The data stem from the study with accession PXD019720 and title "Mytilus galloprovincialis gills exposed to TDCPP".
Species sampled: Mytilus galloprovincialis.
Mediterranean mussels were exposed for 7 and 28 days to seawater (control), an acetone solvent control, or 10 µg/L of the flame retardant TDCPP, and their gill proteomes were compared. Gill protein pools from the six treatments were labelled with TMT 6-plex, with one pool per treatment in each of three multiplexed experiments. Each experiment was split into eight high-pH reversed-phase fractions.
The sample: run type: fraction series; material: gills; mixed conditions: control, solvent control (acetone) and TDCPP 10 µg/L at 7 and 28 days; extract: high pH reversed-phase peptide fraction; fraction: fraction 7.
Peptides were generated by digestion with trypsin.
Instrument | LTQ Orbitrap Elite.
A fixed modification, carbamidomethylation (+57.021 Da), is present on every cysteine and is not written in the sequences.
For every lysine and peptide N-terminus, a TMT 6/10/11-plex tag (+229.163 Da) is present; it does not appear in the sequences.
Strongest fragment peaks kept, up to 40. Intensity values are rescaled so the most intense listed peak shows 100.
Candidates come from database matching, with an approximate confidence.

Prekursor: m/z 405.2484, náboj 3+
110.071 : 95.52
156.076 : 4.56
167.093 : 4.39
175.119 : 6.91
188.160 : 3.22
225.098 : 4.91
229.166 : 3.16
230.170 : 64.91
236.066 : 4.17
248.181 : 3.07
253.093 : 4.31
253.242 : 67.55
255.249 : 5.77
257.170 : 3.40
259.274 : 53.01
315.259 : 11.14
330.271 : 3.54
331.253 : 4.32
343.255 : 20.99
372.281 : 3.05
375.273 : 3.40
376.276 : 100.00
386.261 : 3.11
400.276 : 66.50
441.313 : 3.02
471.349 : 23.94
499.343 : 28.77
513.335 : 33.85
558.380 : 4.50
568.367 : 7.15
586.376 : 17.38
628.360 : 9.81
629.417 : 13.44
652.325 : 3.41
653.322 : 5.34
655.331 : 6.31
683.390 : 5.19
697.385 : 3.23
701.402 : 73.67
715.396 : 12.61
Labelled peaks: {"110.071": "immonium H", "225.098": "int. DH-CO", "230.170": "tag ion", "253.093": "int. DH", "257.170": "y2++", "315.259": "a1", "343.255": "b1", "372.281": "a2", "376.276": "y1", "400.276": "b2", "471.349": "a3", "499.343": "b3", "513.335": "y2", "558.380": "a4", "568.367": "b4-H2O", "586.376": "b4", "628.360": "y3", "683.390": "b5-H2O", "697.385": "y4-H2O", "701.402": "b5", "715.396": "y4"}
Sequence: LGVSDHK
Probability: 99%
Elemental formula: C48[13C]8H94N12[15N]2O15 | Precursor mass error: +0.1 ppm | From protein: DJ-1/PfpI domain-containing protein (MGAL_10B009790, A0A8B6DHR2) | Protein's organism: Mytilus galloprovincialis | Residues the ladder does not order: none